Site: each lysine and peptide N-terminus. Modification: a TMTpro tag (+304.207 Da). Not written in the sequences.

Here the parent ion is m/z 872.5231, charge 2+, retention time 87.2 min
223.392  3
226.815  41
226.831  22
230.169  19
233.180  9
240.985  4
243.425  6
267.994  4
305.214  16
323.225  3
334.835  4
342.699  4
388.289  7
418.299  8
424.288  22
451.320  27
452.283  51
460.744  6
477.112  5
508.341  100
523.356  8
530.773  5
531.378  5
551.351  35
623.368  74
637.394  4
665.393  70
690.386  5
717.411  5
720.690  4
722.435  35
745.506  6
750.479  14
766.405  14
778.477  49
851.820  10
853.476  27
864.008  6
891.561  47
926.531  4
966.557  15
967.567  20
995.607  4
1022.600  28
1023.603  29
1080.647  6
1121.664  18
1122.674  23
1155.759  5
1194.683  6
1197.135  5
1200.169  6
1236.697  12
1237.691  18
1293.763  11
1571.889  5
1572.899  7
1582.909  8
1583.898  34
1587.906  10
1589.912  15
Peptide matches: {"FVNILMVDGK": "confident, 99%"}
Mods: only the fixed ones
Elemental formula: C68[13C]14H136N14[15N]4O20S
Share of listed intensity explained: 68%
Backbone bonds with an ion: 9 of 9
Order not fixed by the main ion series: none
Fragment assignments:
- 508.341: y2
- 623.368: y3
- 665.393: b3
- 452.283: b1
- 778.477: b4
- 891.561: b5
- 551.351: b2
- 722.435: y4
- 1023.603: b6 13C
- 1022.600: b6
- 853.476: y5
- 451.320: y1
- 1122.674: b7 13C
- 424.288: a1
- 1121.664: b7
- 1237.691: b8 13C
- 305.214: tag ion
- 966.557: y6
- 750.479: a4
- 1236.697: b8
- 523.356: a2
- 864.008: prec-NH3++
- 637.394: a3

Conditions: Protein digestion was performed with trypsin. Mass spectrometer: Orbitrap Fusion Lumos.